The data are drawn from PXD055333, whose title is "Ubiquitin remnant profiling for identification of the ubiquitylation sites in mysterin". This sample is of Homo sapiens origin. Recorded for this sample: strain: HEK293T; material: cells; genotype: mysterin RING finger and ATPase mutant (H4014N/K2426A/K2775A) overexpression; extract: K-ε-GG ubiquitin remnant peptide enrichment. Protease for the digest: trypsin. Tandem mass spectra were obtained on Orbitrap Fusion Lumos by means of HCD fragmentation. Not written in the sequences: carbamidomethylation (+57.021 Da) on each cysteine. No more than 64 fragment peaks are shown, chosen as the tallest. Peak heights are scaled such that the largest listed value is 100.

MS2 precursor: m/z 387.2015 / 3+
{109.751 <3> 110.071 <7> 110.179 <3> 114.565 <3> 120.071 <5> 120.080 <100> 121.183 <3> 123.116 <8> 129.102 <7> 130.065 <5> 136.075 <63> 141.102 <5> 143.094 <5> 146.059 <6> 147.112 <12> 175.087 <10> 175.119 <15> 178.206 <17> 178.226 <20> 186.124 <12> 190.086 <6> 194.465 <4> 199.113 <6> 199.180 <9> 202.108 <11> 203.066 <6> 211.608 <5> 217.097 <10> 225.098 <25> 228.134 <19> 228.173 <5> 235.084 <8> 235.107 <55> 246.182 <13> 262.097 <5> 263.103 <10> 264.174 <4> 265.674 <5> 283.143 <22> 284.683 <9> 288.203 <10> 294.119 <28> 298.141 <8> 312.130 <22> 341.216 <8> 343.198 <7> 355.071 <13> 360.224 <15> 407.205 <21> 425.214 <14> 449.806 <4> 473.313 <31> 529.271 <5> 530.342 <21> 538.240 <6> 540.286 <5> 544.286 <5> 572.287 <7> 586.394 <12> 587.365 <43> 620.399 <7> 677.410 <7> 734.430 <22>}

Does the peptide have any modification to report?
Yes, the peptide carries a diglycine remnant of ubiquitin on K6.

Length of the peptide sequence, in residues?
Peptide length = 8 residues.

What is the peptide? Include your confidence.
DFYFGK[GG]LR, confident, 99%

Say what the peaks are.
175.119 y1+
288.203 y2+
530.342 y3+
265.674 y3++
587.365 y4+
734.430 y5+
263.103 b2+
235.107 a2+
120.080 imm F
136.075 imm Y
Likely also present: SHSIFLINVK (3+, m/z 386.56): y1+ 147.112, b2+ 225.098, y2+ 246.182, b3+ 312.130, y3+ 360.224, b4+ 425.214, b5+ 572.287, y5+ 586.394